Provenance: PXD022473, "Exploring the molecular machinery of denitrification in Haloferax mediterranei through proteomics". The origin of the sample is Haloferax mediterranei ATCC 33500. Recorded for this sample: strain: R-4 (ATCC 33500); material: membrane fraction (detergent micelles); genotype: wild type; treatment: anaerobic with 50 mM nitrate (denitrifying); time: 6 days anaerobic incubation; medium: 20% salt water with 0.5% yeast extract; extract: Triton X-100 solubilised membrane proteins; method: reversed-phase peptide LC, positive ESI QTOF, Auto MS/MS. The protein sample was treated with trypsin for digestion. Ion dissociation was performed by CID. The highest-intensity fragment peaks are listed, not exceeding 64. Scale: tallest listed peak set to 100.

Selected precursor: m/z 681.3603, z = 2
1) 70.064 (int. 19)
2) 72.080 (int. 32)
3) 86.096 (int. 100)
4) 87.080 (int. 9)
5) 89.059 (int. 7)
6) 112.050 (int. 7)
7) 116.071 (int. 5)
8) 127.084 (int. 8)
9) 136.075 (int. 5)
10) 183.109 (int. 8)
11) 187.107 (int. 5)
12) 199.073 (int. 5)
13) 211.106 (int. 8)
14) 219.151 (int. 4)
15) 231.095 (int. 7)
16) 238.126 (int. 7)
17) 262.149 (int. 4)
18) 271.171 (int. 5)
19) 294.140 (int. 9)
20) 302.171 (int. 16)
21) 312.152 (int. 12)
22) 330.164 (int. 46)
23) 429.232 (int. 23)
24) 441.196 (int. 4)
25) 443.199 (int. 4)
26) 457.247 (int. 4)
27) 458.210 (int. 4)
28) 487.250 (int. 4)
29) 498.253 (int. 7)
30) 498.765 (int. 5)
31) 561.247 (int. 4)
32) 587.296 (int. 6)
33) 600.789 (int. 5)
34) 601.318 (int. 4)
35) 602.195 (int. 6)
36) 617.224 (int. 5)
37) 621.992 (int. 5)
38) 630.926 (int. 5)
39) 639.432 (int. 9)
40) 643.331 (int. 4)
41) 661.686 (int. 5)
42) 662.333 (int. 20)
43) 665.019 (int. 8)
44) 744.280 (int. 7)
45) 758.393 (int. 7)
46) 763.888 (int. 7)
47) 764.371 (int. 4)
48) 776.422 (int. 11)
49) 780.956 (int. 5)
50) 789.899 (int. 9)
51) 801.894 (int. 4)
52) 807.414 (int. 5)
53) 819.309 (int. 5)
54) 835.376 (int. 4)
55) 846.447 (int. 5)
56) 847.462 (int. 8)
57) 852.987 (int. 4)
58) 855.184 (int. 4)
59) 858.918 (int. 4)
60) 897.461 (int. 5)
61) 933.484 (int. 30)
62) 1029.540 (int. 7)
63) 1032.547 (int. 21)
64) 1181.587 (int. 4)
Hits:
* (fo)-STIVSAITEVADK, 75%
* S(fo)TIVSAITEVADK, 10%
The site of the modification is ambiguous.
Source protein: CBS domain-containing protein (cbs, I3R769)
Location: 282-294
Measured neutral mass: 1360.706 Da
Explained peaks under the best match:
| m/z | ion |
|---|---|
| 72.080 | Imm-V |
| 86.096 | Imm-L/I |
| 187.107 | internal VS |
| 199.073 | b2-H2O |
| 231.095 | internal TE |
| 302.171 | a3 |
| 312.152 | b3-H2O |
| 330.164 | b3 |
| 429.232 | b4 |
| 498.253 | b5-H2O |
| 587.296 | b6 |
| 662.333 | y6 |
| 758.393 | y7-NH3 |
| 846.447 | y8 |
| 933.484 | y9 |
| 1029.540 | b10 |
| 1032.547 | y10 |